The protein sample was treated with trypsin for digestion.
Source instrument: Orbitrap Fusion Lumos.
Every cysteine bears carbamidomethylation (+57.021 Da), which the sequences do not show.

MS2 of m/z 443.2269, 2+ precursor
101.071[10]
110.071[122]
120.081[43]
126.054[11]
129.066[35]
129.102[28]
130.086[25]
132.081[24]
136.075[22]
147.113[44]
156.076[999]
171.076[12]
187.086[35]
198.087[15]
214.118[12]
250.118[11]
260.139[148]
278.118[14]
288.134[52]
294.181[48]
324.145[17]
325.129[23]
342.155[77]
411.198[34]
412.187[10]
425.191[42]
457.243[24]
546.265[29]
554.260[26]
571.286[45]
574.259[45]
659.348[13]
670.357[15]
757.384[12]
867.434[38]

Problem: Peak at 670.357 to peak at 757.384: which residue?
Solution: The gap equals 87.027 and corresponds to serine (S), which has a residue mass of 87.032.

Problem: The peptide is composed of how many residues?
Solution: It contains 7 residues.

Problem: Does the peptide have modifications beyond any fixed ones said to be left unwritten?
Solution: Negative.

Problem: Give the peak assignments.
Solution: 147.11 y1+ +K | 294.18 y2+ +F | 457.24 y3+ +Y | 571.29 y4+ +N | 670.36 y5+ +V | 757.38 y6+ +S | 129.10 y1-H2O+ | 130.09 y1-NH3+ | 554.26 y4-NH3+ | 198.09 b2-H2O+ | 411.20 b4-H2O+ | 574.26 b5-H2O+ | 101.07 a1+ | 120.08 imm F | 136.08 imm Y

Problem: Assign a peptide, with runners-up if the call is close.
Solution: QSVNYFK, firm

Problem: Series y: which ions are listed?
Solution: y1, y2, y3, y4, y5 and y6.